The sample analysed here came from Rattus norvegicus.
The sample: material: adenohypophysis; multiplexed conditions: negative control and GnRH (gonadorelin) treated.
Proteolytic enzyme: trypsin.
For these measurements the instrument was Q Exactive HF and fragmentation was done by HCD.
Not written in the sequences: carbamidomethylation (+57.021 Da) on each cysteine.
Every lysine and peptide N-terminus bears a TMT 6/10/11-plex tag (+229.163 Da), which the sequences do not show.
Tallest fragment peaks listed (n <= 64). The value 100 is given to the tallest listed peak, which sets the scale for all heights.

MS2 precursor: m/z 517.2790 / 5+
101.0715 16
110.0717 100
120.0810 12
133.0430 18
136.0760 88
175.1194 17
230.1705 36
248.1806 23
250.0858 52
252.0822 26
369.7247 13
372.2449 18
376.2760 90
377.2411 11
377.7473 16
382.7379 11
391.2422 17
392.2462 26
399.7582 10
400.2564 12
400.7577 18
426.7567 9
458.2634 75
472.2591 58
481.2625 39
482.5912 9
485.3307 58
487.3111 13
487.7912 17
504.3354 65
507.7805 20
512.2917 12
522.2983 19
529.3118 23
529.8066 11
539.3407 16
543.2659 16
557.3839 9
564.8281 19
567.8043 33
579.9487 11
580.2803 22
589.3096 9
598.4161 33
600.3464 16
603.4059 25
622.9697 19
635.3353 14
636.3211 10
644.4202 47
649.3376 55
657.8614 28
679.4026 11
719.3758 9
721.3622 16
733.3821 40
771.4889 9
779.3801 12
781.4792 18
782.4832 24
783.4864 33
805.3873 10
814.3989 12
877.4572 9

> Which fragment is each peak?
376.28 [y1]; 504.34 [y2]; 369.72 [y4 2+]; 512.29 [y6 2+]; 721.36 [y10 2+]; 814.40 [y12 2+]; 543.27 [y12 3+]; 372.24 [b2]; 485.33 [b3]; 598.42 [b4]; 487.31 [y2-NH3]; 805.39 [y12-H2O 2+]; 101.07 [Imm-Q]; 110.07 [Imm-H]; 230.17 [intact tag]

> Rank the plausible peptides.
AALLTQQADSSEDREPHQK [very high]

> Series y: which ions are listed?
y1, y2, y4, y6, y10 and y12.